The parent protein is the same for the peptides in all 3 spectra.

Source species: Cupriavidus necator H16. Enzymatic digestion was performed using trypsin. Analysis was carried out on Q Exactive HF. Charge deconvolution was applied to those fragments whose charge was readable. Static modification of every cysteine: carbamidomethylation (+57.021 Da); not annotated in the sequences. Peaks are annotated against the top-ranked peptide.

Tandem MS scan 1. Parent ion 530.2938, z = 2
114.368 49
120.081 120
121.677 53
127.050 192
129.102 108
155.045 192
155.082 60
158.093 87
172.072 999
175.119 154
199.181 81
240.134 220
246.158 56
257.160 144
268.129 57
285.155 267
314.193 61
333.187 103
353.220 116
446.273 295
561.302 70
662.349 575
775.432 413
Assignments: y1 +R (175.119), y2 +A (246.158), y3 +S (333.187), y4 +L (446.273), y5 +D (561.302), y6 +T (662.349), y7 +L (775.432), b2 +GN (172.072), b3 +L (285.155), y1-17 (158.093), b2-17 (155.045), b3-17 (268.129), a3 (257.160)
Sequence: GNLLTDLSAR
Estimated confidence: secure, 99%

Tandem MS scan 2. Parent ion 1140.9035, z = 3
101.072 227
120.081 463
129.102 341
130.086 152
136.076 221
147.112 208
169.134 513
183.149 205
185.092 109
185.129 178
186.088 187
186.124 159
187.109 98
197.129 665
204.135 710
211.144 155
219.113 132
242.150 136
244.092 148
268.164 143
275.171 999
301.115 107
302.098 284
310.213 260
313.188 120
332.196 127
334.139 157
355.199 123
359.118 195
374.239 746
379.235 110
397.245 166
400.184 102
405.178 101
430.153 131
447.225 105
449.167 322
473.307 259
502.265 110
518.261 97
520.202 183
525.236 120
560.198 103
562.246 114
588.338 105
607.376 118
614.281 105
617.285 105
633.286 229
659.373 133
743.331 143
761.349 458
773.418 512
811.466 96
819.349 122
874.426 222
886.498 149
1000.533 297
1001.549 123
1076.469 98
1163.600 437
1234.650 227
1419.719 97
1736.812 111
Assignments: y1 +K (147.112), y2 +G (204.135), y3 +A (275.171), y4 +V (374.239), y5 +V (473.307), y6 +D (588.338), y7 +A (659.373), y8 +N (773.418), y9 +I (886.498), y10 +N (1000.533), y11 +Y (1163.600), y12 +A (1234.650), y14 +GQ (1419.719), y17 +SDD (1736.812), b2 +AL (185.129), b3 +Q (313.188), b6 +DDA (614.281), b7 +F (761.349), b8 +I (874.426), y1-18 (129.102), y1-17 (130.086), y2-18 (186.124), y2-17 (187.109), b5-18 (525.236), b7-18 (743.331), internal PV-28 (169.134), internal IP-28 (183.149), internal SP (185.092), internal GQ (186.088), internal PV (197.129), internal IP (211.144), internal AF (219.113), internal LQ (242.150), internal QD (244.092), internal PIG (268.164), internal DGQ (301.115), internal DDA (302.098), internal IPV (310.213), internal AFI (332.196), internal DAF (334.139), internal SPIG (355.199), internal QDD (359.118), internal PVIS (397.245), internal NADV (400.184), internal DAFI (447.225), internal DDAF (449.167), internal PIGFS (502.265), Q immonium (101.072), F immonium (120.081), Y immonium (136.076)
Sequence: ALQDDAFIPVISPIGFSDDGQAYNINADVVAGK
Estimated confidence: secure, 99%

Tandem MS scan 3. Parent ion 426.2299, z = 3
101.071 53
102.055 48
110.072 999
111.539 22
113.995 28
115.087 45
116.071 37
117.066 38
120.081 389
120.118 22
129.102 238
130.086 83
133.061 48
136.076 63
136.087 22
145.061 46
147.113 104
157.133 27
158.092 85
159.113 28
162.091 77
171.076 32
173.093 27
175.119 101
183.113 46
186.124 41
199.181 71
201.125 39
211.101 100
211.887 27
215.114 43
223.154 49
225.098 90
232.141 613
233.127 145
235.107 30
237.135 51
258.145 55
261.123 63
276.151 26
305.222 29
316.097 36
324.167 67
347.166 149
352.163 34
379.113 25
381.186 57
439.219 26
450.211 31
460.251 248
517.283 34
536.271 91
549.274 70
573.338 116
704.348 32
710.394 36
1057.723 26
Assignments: y1 +R (175.119), y2 +G (232.141), y3 +D (347.166), y4 +I (460.251), y5 +I (573.338), y6 +H (710.394), y9^2+ +HSV (517.283), b2 +SG (145.061), b4 +VH (381.186), b7 +SVH (704.348), y1-17 (158.092), y2-17 (215.114), b5-18 (450.211), b6-18 (549.274), a2 (117.066), internal HS (225.098), internal VH (237.135), internal VHS (324.167), H immonium (110.072)
Sequence: SGVHSVHIIDGR
Estimated confidence: secure, 99%

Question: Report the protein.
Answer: Acetylglutamate kinase (argB, Q0KF61).

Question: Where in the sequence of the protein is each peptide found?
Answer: ALQDDAFIPVISPIGFSDDGQAYNINADVVAGK (179-211), GNLLTDLSAR (235-244), SGVHSVHIIDGR (272-283).

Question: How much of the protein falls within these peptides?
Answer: 18%, that is 55 of 305 residues.